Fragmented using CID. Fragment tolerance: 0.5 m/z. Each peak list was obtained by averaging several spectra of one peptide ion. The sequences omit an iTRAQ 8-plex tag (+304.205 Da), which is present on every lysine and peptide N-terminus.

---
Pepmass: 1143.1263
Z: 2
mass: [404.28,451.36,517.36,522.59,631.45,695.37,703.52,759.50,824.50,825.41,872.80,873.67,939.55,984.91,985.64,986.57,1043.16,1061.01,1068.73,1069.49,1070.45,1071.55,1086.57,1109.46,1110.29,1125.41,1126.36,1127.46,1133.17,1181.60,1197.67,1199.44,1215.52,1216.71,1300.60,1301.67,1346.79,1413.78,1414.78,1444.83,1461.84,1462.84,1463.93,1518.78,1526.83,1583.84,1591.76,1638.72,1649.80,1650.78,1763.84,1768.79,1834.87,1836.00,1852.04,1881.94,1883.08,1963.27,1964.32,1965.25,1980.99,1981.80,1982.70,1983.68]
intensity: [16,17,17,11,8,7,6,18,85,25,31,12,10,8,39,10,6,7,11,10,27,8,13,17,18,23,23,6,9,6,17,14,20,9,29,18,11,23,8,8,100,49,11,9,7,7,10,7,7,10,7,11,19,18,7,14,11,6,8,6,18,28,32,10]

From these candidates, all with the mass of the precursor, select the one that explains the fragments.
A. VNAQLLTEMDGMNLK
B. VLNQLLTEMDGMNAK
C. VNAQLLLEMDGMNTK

Answer: B, VLNQLLTEMDGMNAK. b and y ions matched to peaks: 4 for A, 25 for B and 4 for C.

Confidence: 99%
Peak identities: b10+ = 1461.84 | y5+ = 824.50 | b10+ 13C = 1462.84 | b6+ = 985.64 | b5+ = 872.80 | y9+ = 1300.60 | y7+ = 1070.45 | y5+ 13C = 825.41 | y10+ = 1413.78 | b14+ = 1834.87 | b14+ 13C = 1836.00 | b4+ = 759.50 | y9+ 13C = 1301.67 | b8-H2O+ = 1197.67 | b2+ = 517.36 | y1+ = 451.36 | b1+ = 404.28 | y8+ = 1199.44 | y14+ = 1881.94 | b7+ = 1086.57 | b5+ 13C = 873.67 | b9+ = 1346.79 | y13+ = 1768.79 | y14+ 13C = 1883.08 | b7-H2O+ = 1068.73 | y6+ = 939.55 | b6+ 13C = 986.57 | b11+ = 1518.78 | b3+ = 631.45 | y10+ 13C = 1414.78 | b10-NH3+ = 1444.83 | y7+ 13C = 1071.55 | b13+ = 1763.84 | y11+ = 1526.83 | b12+ = 1649.80 | y8-H2O+ = 1181.60